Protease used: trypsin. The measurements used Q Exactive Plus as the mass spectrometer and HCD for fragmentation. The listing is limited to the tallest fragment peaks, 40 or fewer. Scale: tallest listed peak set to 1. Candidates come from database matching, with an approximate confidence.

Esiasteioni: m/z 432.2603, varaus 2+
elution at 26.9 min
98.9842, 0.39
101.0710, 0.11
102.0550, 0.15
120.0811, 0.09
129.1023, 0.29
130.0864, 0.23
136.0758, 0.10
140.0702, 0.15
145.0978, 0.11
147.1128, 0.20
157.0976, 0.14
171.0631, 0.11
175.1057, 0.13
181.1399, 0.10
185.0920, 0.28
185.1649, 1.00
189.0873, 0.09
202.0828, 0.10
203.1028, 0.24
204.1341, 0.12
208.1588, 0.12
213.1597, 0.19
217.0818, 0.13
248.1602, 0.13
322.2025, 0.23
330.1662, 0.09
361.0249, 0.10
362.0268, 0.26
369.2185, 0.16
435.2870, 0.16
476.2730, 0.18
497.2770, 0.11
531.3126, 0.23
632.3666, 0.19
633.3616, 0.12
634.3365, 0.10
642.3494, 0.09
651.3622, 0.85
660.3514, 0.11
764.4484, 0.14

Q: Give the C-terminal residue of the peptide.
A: Lysine, symbol K.

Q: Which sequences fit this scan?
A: VISELNGK[+4.0251], probability 99%

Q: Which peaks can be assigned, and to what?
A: {"y2": 208.16, "y3": 322.20, "y4": 435.29, "y6": 651.36, "y7": 764.45, "b2": 213.16, "y6-NH3": 634.34, "a2": 185.16, "internal ISE": 330.17, "imm(E)": 102.06}

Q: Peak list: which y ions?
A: y2, y3, y4, y6 and y7.

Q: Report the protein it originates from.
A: Large ribosomal subunit protein P2 (RPLP2, P05387), residues 42 to 49.

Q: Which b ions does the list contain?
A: b2.

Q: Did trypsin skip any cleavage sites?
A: Zero missed sites.